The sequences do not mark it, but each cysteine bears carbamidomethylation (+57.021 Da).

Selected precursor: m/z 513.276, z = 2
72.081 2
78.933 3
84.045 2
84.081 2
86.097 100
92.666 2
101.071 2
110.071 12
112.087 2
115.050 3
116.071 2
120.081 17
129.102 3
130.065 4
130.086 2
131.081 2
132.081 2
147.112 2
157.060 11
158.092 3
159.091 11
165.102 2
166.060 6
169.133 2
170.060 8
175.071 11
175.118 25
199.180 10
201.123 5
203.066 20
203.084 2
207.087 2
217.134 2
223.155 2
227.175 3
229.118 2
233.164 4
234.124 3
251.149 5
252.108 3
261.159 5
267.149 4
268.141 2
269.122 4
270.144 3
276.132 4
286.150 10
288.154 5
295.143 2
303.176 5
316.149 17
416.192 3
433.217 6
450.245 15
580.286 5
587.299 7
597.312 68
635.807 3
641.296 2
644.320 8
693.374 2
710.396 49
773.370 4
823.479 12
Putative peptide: SDIIFFQR
Estimated confidence: confident
Other contenders: none
Modifications: none; Backbone bonds with an ion: 6 of 7; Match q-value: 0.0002; Protein match: Interleukin-18 (IL18, Q14116); Taxon: Homo sapiens
Matched peaks:
175.118 y1
303.176 y2
450.245 y3
597.312 y4
710.396 y5
823.479 y6
203.066 b2
316.149 b3
158.092 y1-NH3
286.150 y2-NH3
433.217 y3-NH3
580.286 y4-NH3
693.374 y5-NH3
175.071 a2
288.154 a3
199.180 int. II-CO
201.123 int. DI-CO
227.175 int. II
229.118 int. DI
233.164 int. IF-CO
261.159 int. IF
267.149 int. FF-CO
276.132 int. FQ
295.143 int. FF
84.045 imm Q-NH3
86.097 imm L/I
101.071 imm Q
112.087 imm R-NH3
120.081 imm F

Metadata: The material is from Homo sapiens. Digestion of the proteins employed trypsin. Acquisition: HCD on Q Exactive.